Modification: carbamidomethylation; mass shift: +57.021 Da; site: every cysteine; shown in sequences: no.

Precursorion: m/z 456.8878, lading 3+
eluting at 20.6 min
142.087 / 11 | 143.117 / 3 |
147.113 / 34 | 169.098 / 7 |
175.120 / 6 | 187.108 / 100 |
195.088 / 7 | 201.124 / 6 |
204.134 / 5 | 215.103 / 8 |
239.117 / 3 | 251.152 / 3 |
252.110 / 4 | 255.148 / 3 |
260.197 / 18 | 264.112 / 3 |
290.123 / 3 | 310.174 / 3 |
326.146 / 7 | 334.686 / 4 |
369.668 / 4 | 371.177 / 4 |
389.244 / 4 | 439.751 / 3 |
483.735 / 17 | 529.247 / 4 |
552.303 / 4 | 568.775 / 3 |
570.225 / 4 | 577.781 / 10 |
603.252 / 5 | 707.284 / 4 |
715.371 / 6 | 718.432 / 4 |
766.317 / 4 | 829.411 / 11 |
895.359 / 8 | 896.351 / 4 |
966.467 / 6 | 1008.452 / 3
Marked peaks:
187.108 → a2
147.113 → y1
260.197 → y2
483.735 → y7^2
829.411 → y6
577.781 → y9^2
215.103 → b2
326.146 → internal-STH
966.467 → y7
715.371 → y5
603.252 → b10-17^2
552.303 → y4
252.110 → internal-HN
389.244 → y3
568.775 → y9-18^2
Top candidate: DVSTHNYYEIK
Probability correct: 0.99
Precursor mass error: +4.3 ppm
Share of listed intensity explained: 67%
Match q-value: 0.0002
Precursor neutral mass: 1367.642 Da
Stretches of unproven order: D1-V2, S3-T4

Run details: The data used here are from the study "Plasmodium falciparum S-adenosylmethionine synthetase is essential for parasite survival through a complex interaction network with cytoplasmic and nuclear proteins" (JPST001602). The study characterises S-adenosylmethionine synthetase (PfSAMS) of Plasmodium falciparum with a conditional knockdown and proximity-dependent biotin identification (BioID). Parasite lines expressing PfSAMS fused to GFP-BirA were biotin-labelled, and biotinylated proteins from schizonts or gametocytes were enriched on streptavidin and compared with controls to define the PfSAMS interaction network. The sample was digested using trypsin. Fragmented by HCD.